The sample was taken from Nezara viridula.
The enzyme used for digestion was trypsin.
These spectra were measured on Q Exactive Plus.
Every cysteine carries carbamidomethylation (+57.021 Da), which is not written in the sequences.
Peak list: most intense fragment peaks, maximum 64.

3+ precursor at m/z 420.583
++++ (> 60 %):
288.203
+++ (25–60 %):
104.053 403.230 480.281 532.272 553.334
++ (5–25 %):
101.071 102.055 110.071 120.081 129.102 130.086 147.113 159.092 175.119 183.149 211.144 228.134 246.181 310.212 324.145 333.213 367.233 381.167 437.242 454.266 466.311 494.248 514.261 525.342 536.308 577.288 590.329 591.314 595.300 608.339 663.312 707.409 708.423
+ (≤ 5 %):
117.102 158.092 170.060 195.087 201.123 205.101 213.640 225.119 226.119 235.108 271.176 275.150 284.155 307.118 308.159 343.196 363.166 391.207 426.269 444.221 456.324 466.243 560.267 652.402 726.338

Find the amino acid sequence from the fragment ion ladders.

Neutral mass 1258.727 Da (precursor m/z 420.583, 3+).

Stepping through the y ions from the C-terminus, beginning from water plus a proton (19.018):
y1 147.113: +128.095 = K
y2 246.181: +99.068 = V
y3 333.213: +87.032 = S
y4 480.281: +147.068 = F
y5 608.339: +128.058 = Q
y6 707.409: +99.070 = V
Delta mass, final y ion to intact peptide (MH+): 552.33 = a gap of unknown composition

The b series is read from the N-terminus and starts from a proton (1.007):
b 454.266: +453.259 = a gap of unknown composition
b 553.334: +99.068 = V
b 652.402: +99.068 = V

Together the steps give <gap 453.259>VVQFSVK, with each open stretch written as its mass.

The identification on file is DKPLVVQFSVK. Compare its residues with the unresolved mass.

- DKPL: calculated 453.259, observed 453.259
The whole peptide comes to 1258.729 Da, against 1258.727 measured.

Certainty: 99%
What each peak is: 553.334 [b5]; 480.281 [y4]; 591.314 [y5-NH3]; 608.339 [y5]; 454.266 [b4]; 707.409 [y6]; 333.213 [y3]; 147.113 [y1]; 310.212 [int. PLV]; 536.308 [b5-NH3]; 129.102 [y1-H2O]; 120.081 [imm F]; 101.071 [imm Q]; 590.329 [y5-H2O]; 246.181 [y2]; 130.086 [y1-NH3]; 525.342 [a5]; 437.242 [b4-NH3]; 652.402 [b6]; 426.269 [a4]; 363.166 [int. QFS]; 226.119 [b2-H2O]
Looks chimeric with: WHGLTMEDIR (3+), giving 175.119 [y1]; 288.203 [y2]; 324.145 [b2]; 381.167 [b3]; 403.230 [y3]; 494.248 [b4]; 532.272 [y4]; 595.300 [b5]; 663.312 [y5]; 726.338 [b6]